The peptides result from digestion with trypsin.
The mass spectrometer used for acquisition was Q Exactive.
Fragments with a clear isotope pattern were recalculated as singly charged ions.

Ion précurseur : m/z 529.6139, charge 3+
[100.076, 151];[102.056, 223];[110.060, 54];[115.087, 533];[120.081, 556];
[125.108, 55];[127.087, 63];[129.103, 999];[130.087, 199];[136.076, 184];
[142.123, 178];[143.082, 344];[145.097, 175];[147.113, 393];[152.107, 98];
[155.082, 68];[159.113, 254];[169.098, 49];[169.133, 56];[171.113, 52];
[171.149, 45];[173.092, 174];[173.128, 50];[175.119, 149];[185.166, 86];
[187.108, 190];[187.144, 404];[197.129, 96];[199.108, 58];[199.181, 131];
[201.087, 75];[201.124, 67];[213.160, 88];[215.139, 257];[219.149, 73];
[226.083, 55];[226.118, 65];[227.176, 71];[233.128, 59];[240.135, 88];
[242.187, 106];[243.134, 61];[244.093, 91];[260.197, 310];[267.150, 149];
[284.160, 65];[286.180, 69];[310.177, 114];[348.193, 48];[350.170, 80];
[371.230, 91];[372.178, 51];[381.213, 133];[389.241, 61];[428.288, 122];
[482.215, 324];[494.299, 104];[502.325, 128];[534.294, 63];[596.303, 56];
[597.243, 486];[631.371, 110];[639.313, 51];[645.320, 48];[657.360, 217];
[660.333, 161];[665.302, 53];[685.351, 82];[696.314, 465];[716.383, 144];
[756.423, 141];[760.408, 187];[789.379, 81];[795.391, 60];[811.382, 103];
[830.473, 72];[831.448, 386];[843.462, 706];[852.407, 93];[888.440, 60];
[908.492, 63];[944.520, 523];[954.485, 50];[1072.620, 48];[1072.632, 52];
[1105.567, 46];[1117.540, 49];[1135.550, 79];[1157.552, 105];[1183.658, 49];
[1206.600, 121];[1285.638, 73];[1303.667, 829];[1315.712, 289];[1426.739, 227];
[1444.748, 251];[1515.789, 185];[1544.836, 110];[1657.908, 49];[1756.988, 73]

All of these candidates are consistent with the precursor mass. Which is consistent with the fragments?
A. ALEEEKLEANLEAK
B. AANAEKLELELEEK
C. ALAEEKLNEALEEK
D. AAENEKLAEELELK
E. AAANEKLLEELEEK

Best fit: D
Compare the matched b and y ions: 3 for A, 5 for B, 2 for C, 13 for D and 4 for E.

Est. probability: 99%
Matched peaks:
129.10 y1-H2O
115.09 a2
944.52 y8
147.11 y1
831.45 y7
143.08 b2
260.20 y2
1315.71 y11
1444.75 y12
1426.74 y12-H2O
102.06 imm. E
130.09 y1-NH3
760.41 y6
1515.79 y13
502.33 y4
631.37 y5
242.19 y2-H2O
371.23 y3-H2O
389.24 y3
372.18 int(EEL)
1183.66 y10-H2O
1072.62 y9